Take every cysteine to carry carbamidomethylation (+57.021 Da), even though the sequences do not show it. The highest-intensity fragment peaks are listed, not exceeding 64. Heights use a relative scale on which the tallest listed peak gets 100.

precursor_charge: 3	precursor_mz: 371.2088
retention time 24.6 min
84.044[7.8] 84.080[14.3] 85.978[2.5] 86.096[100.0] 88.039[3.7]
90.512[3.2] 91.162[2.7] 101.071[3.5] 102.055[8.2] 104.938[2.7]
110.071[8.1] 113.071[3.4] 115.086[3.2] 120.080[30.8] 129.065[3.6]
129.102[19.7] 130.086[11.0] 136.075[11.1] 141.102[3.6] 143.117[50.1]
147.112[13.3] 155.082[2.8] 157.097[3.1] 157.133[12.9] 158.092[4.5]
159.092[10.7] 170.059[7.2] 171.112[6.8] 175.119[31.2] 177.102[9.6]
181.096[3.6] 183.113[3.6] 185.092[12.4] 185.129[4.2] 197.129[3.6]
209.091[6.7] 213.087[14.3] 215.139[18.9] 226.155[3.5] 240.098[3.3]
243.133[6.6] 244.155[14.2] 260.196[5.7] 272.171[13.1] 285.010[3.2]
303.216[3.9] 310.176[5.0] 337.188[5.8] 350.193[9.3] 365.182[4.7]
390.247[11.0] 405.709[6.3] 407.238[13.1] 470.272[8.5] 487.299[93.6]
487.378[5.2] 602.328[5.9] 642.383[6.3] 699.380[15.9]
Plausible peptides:
1. GLLEPDPSKR (0.99)
Modifications: none
Elemental formula: C48H82N14O16
Theoretical neutral mass: 1110.6033 Da
Mass error: +1.1 ppm
Intensity explained: 64%
Bond coverage: 7 of 9
From protein: non-specific serine/threonine protein kinase (TGME49_253940, S8F7E1)
Protein positions: 317-326
Protein's organism: Toxoplasma gondii
Order not fixed by the main ion series: G1-L2, L3-E4
What each peak is:
84.044[7.8](Imm-E-H2O) 84.080[14.3](Imm-K-NH3) 85.978[2.5](n/a) 86.096[100.0](Imm-L/I) 88.039[3.7](Imm-D)
90.512[3.2](n/a) 91.162[2.7](n/a) 101.071[3.5](n/a) 102.055[8.2](Imm-E) 104.938[2.7](n/a)
110.071[8.1](n/a) 113.071[3.4](n/a) 115.086[3.2](n/a) 120.080[30.8](n/a) 129.065[3.6](n/a)
129.102[19.7](n/a) 130.086[11.0](n/a) 136.075[11.1](n/a) 141.102[3.6](n/a) 143.117[50.1](a2)
147.112[13.3](n/a) 155.082[2.8](n/a) 157.097[3.1](int(PS-CO)) 157.133[12.9](n/a) 158.092[4.5](y1-NH3)
159.092[10.7](n/a) 170.059[7.2](n/a) 171.112[6.8](b2) 175.119[31.2](y1) 177.102[9.6](n/a)
181.096[3.6](n/a) 183.113[3.6](n/a) 185.092[12.4](int(PS)) 185.129[4.2](n/a) 197.129[3.6](n/a)
209.091[6.7](n/a) 213.087[14.3](int(PD)) 215.139[18.9](int(LE-CO)) 226.155[3.5](n/a) 240.098[3.3](n/a)
243.133[6.6](int(LE)) 244.155[14.2](y4++) 260.196[5.7](n/a) 272.171[13.1](n/a) 285.010[3.2](n/a)
303.216[3.9](y2) 310.176[5.0](n/a) 337.188[5.8](n/a) 350.193[9.3](y6++) 365.182[4.7](n/a)
390.247[11.0](y3) 405.709[6.3](y7-H2O++) 407.238[13.1](n/a) 470.272[8.5](y4-NH3) 487.299[93.6](y4)
487.378[5.2](n/a) 602.328[5.9](y5) 642.383[6.3](n/a) 699.380[15.9](y6)

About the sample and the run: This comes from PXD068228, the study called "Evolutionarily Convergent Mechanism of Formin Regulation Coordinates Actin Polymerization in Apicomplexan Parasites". The sample was obtained from Toxoplasma gondii ME49. Sample conditions: strain: ME49; extract: in-gel tryptic digest. Digestion enzyme: trypsin. Source instrument: Orbitrap Eclipse.